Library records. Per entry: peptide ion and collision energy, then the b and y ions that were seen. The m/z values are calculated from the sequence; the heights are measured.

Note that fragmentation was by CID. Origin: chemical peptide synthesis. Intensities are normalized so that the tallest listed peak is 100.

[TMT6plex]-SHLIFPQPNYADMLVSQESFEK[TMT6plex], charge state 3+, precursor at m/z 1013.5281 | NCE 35
376.276	18	y1
414.252	1	b5++
454.261	4	b2
505.318	14	y2
526.808	1	b7++
542.280	1	y7++
567.345	10	b3
575.335	2	b8++
591.814	1	y8++
632.356	5	b9++
648.356	1	y9++
652.387	18	y3
680.429	30	b4
713.888	7	b10++
739.419	38	y4
749.406	12	b11++
771.390	3	y11++
806.908	37	y12++
827.498	46	b5
868.461	33	y5
872.440	63	b13++
888.440	3	y13++
924.550	5	b6
928.982	100	b14++
945.461	3	y14++
978.516	85	b15++
993.988	9	y15++
996.520	22	y6
1022.032	4	b16++
1052.609	29	b7
1058.017	2	y16++
1083.552	84	y7
1086.062	17	b17++
1106.543	19	y17++
1149.662	3	b8
1150.583	55	b18++
1180.078	16	y18++
1182.620	32	y8
1194.099	22	b19++
1236.620	2	y19++
1263.705	3	b9
1267.633	14	b20++
1295.704	11	y9
1332.154	32	b21++
1426.745	7	y10
1497.805	3	b11
1541.772	3	y11
1612.832	5	b12
1856.957	1	b14
1986.968	1	y15

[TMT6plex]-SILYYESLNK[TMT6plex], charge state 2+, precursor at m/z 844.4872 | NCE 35
317.202	33	b1
376.276	30	y1
430.286	59	b2
490.319	35	y2
491.774	7	y6++
543.370	100	b3
603.403	23	y3
629.848	2	y8++
690.435	78	y4
706.434	86	b4
819.477	61	y5
869.497	32	b5
982.541	94	y6
998.540	58	b6
1085.572	21	b7
1145.604	94	y7
1198.656	10	b8
1258.688	54	y8
1312.699	17	b9
1371.772	22	y9

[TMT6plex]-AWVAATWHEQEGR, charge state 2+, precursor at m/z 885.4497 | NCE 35
301.207	26	b1
361.183	3	y3
378.175	2	y6++
471.215	5	y7++
487.287	60	b2
489.242	22	y4
557.257	2	y9++
576.811	10	b8++
586.355	56	b3
592.776	3	y10++
618.284	19	y5
641.333	13	b9++
642.310	4	y11++
657.392	53	b4
705.362	18	b10++
728.429	38	b5
735.350	7	y12++
755.343	39	y6
769.883	10	b11++
798.394	9	b12++
829.477	34	b6
941.422	38	y7
1015.556	11	b7
1042.470	40	y8
1113.507	57	y9
1152.615	15	b8
1184.544	100	y10
1281.658	23	b9
1283.613	56	y11
1409.716	3	b10
1469.692	39	y12
1538.759	16	b11
1595.780	9	b12

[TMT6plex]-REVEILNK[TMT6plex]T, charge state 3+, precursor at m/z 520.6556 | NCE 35
193.639	3	b1++
258.161	10	b2++
307.695	5	b3++
372.216	100	b4++
386.271	4	b1
428.758	49	b5++
473.792	4	y6++
477.323	29	y2
485.300	59	b6++
542.322	41	b7++
591.366	57	y3
614.382	3	b3
704.450	30	y4
720.951	6	b8++
743.425	10	b4
817.534	14	y5
856.509	11	b5
946.577	1	y6
969.593	4	b6
1045.646	3	y7
1083.636	1	b7

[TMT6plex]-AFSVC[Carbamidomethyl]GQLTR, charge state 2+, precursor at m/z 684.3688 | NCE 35
276.167	3	y2
301.207	47	b1
367.684	2	y6++
389.251	5	y3
448.276	42	b2
517.309	16	y4
535.308	48	b3
574.331	26	y5
634.376	73	b4
734.361	47	y6
794.407	40	b5
833.430	31	y7
851.428	15	b6
920.462	69	y8
979.487	63	b7
1067.530	100	y9
1092.571	31	b8
1193.619	32	b9

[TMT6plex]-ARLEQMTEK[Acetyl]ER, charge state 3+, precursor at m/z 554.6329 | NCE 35
175.119	12	y1
229.158	7	b2++
285.700	2	b3++
301.207	2	b1
304.162	3	y2
350.221	17	b4++
352.682	2	y5++
414.250	13	b5++
418.203	1	y6++
457.308	3	b2
474.267	23	y3
479.771	9	b6++
482.232	1	y7++
530.295	15	b7++
546.753	1	y8++
570.393	1	b3
594.816	44	b8++
603.310	35	y4
679.869	48	b9++
681.346	14	y10++
699.435	4	b4
704.357	28	y5
744.390	100	b10++
827.494	2	b5
835.398	14	y6
958.534	2	b6
963.456	7	y7
1059.582	1	b7
1092.499	1	y8
1188.624	4	b8
1205.583	7	y9

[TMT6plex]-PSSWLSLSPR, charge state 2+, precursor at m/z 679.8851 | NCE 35
272.172	14	y2
336.706	2	y6++
359.204	16	y3
414.255	16	b2
429.745	2	y7++
472.288	16	y4
473.261	16	y8++
501.287	28	b3
516.777	12	y9++
559.320	47	y5
672.404	30	y6
687.366	35	b4
800.450	60	b5
858.483	44	y7
887.482	56	b6
945.515	30	y8
1000.567	46	b7
1032.547	30	y9
1087.599	100	b8
1184.651	26	b9

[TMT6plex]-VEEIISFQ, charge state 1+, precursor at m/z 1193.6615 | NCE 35
458.281	12	b2
587.324	47	b3
700.408	76	b4
813.492	100	b5
900.524	60	b6
1047.592	49	b7

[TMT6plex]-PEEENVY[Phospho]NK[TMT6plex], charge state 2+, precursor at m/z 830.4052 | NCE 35
327.223	4	b1
376.276	40	y1
416.712	1	y4++
456.266	72	b2
473.733	11	y5++
490.319	24	y2
538.255	2	y6++
585.308	85	b3
602.776	4	y7++
667.297	5	y8++
714.351	100	b4
733.348	74	y3
832.417	1	y4
927.462	50	b6
946.460	71	y5
1075.502	12	y6
1170.492	24	b7
1204.545	25	y7
1284.535	31	b8
1333.587	11	y8

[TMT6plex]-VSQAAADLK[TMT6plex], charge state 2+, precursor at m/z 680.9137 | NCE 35
329.239	13	b1
376.276	15	y1
416.271	7	b2
473.282	3	y7++
489.360	100	y2
516.798	3	y8++
544.329	14	b3
604.387	12	y3
615.366	19	b4
675.424	6	y4
686.403	6	b5
746.461	13	y5
757.441	10	b6
817.498	13	y6
872.468	83	b7
945.557	4	y7
985.552	7	b8
1032.589	29	y8

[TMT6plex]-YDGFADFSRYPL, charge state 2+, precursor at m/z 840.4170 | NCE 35
392.218	3	y3
393.234	7	b1
508.260	55	b2
548.319	2	y4
565.282	4	b3
635.351	7	y5
644.812	54	b9++
712.350	23	b4
726.343	27	b10++
774.870	20	b11++
782.420	94	y6
783.387	71	b5
897.446	11	y7
898.414	100	b6
968.484	5	y8
1045.483	7	b7
1115.552	4	y9
1132.515	4	b8
1172.573	56	y10
1287.600	11	y11
1288.616	6	b9
1451.679	4	b10

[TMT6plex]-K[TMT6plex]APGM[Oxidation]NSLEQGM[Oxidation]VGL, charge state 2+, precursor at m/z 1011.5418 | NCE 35
587.428	47	b1
637.371	7	b8++
658.465	53	b2
701.892	13	b9++
765.921	33	b10++
794.432	33	b11++
867.950	60	b12++
917.484	100	b13++
945.995	40	b14++
1073.618	7	b6
1273.734	20	b8
1364.618	20	y13
1402.776	27	b9
1435.656	7	y14
1530.835	7	b10